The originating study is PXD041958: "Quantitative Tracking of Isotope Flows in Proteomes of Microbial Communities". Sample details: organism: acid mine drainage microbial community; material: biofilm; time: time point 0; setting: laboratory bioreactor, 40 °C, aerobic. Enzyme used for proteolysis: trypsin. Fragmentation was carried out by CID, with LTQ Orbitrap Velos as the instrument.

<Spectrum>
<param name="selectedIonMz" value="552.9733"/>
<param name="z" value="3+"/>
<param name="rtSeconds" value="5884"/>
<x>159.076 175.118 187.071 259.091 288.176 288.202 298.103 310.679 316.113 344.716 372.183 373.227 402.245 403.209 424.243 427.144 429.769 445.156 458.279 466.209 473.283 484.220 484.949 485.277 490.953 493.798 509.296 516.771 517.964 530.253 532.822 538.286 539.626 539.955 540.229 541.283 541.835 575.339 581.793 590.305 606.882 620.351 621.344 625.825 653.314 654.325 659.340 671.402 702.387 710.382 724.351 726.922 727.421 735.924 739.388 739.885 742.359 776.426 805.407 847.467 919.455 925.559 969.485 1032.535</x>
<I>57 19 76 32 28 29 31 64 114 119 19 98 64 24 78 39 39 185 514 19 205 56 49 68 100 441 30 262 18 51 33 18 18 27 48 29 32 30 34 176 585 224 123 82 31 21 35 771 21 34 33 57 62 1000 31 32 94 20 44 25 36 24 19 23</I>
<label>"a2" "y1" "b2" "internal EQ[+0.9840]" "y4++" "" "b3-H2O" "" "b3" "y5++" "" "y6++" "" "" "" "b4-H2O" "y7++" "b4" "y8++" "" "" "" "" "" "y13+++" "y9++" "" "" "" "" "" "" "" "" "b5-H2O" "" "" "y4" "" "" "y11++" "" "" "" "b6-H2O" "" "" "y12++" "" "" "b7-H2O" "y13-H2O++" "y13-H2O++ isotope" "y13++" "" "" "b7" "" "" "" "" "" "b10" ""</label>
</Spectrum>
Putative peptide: DAEQ[+0.9840]ILAGLGLPFRR (prob. 99%)
Modified residues: deamidation on Q4
Theoretical neutral mass: 1655.8995 Da
Bond coverage: 10 of 14
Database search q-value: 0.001
Precursor neutral mass: 1655.898 Da
Residues whose order the peaks leave open: D1-A2, P12-R14